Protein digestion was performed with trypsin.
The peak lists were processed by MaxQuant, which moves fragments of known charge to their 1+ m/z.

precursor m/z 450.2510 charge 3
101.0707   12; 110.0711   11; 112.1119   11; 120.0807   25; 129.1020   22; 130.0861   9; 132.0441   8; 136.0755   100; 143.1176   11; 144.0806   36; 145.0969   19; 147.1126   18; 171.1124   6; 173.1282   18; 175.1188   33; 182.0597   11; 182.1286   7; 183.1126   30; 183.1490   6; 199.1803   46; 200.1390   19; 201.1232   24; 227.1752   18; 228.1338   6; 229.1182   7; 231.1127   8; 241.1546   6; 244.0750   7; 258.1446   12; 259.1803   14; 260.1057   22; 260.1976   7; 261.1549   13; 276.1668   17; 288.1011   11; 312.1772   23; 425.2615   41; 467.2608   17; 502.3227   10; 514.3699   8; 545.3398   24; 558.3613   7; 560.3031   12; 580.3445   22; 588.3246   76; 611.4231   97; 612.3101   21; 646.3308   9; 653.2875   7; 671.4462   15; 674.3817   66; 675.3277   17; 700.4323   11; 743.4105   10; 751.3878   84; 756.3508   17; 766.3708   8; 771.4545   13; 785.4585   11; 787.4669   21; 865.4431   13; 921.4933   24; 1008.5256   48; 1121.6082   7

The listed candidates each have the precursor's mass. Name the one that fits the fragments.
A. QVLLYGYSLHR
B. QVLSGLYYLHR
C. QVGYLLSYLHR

Select B (QVLSGLYYLHR). b and y ions with a match: 7 for A, 9 for B and 7 for C.

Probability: 0.99
Fragment matches:
| m/z | ion |
|---|---|
| 136.0755 | immonium Y |
| 751.3878 | y(5) |
| 588.3246 | y(4) |
| 1008.5256 | y(8) |
| 425.2615 | y(3) |
| 175.1188 | y(1) |
| 921.4933 | y(7) |
| 312.1772 | y(2) |
| 580.3445 | b(6)-H2O |
| 200.1390 | a(2) |
| 467.2608 | b(5)-H2O |
| 101.0707 | a(1) |
| 258.1446 | LSG internal |
| 110.0711 | immonium H |
| 743.4105 | b(7)-H2O |
| 1121.6082 | y(9) |
| 228.1338 | b(2) |